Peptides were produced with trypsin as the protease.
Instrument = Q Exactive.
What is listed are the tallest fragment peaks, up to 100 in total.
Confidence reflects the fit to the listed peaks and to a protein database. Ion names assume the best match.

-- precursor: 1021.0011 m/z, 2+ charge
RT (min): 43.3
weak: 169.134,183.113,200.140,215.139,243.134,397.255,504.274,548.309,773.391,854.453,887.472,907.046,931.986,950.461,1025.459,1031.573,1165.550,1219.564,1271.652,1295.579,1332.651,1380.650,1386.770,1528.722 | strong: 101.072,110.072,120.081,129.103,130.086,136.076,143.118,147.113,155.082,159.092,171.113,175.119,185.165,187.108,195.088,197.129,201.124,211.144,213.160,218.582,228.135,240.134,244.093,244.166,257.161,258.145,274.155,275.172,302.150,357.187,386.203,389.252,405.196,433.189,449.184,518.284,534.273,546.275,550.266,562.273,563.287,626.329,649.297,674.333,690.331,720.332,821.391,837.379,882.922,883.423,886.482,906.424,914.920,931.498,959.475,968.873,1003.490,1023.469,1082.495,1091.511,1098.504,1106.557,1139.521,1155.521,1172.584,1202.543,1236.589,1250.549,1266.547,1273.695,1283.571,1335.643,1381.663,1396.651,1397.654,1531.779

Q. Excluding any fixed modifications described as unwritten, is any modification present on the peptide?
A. Reportable modification: yes; oxidation on M6.

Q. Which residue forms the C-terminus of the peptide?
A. K (lysine).

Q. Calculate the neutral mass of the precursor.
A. Taking the proton mass 1.00728 off the m/z and then multiplying by 2 gives 2039.988 Da.

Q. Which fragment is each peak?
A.
* 101.072 = immonium Q
* 120.081 = immonium F
* 129.103 = y1-H2O
* 130.086 = y1-NH3
* 147.113 = y1
* 185.165 = a2
* 213.160 = b2
* 257.161 = y2-H2O
* 258.145 = y2-NH3
* 275.172 = y2
* 302.150 = internal-PGF
* 386.203 = y3-NH3
* 449.184 = internal-PGFM(ox)
* 534.273 = y4
* 562.273 = internal-PGFM(ox)I
* 649.297 = y5
* 690.331 = internal-PGFM(ox)IQ
* 720.332 = y6
* 821.391 = y7
* 882.922 = y17-CH4SO++
* 883.423 = y17-CH4SO++ isotope
* 906.424 = y17-NH3++
* 914.920 = y17++
* 1025.459 = y9
* 1082.495 = y10
* 1139.521 = y11
* 1250.549 = y12-NH3
* 1380.650 = y13

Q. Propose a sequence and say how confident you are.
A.
#1 VIPGFM(ox)IQGGGFTADMQQK (confidence 95%)

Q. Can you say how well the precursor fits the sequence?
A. Compared with the calculated m/z (1020.9977), the error amounts to +3.3 ppm.

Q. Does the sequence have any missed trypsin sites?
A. Count: 0.